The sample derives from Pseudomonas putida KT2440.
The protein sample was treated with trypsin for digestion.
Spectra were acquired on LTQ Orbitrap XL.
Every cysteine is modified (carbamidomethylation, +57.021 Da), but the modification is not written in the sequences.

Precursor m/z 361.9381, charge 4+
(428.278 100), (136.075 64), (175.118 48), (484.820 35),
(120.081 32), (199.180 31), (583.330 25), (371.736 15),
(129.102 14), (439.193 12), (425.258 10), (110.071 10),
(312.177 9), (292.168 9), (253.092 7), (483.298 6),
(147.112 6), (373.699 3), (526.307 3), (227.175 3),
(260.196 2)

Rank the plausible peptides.
#1 SVHDFLYGTLHR	confident, 99%

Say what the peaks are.
imm H = 110.071; imm F = 120.081; imm Y = 136.075; y1 = 175.118; int. HD = 253.092; y5++ = 292.168; y2 = 312.177; y6++ = 373.699; y3 = 425.258; b4 = 439.193; y4 = 526.307; y5 = 583.330

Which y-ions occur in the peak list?
y1, y2, y3, y4, y5 and y6.

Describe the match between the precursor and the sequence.
The error is -1.8 ppm, given a calculated m/z of 361.9388.